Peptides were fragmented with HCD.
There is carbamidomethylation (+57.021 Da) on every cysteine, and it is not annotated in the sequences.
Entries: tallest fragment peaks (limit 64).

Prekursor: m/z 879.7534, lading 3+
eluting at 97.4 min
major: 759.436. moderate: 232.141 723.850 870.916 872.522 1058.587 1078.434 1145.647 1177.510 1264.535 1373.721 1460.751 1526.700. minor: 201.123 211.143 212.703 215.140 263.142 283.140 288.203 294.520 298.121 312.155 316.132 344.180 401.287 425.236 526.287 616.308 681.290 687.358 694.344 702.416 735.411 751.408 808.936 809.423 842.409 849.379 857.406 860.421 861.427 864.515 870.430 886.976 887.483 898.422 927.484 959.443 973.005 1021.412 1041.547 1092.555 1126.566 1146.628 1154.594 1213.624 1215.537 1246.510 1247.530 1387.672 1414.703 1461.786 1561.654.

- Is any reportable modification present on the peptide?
  Modifications to report: none.

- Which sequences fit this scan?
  {"RWDNNYGDGVSPMSWIGSVDILR": "secure"}

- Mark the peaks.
  288.20 (y2), 401.29 (y3), 702.42 (y6), 759.44 (y7), 872.52 (y8), 1058.59 (y9), 1145.65 (y10), 1373.72 (y12), 687.36 (y12++), 1460.75 (y13), 808.94 (y15++), 849.38 (b6), 1021.41 (b8), 1078.43 (b9), 1177.51 (b10), 1264.54 (b11), 681.29 (b12++), 1246.51 (b11-H2O), 1247.53 (b11-NH3), 1561.65 (b14-H2O), 298.12 (internal-SPM-H2O), 316.13 (internal-SPM)

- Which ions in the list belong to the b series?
  b6, b8, b9, b10, b11 and b12.

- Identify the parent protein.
  Protein-glutamine gamma-glutamyltransferase 2 (TGM2, P21980), residues 240 to 262.

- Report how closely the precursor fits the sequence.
  theoretical_mz=879.7553; error=-2.2 ppm.

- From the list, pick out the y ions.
  y2, y3, y6, y7, y8, y9, y10, y12, y13 and y15.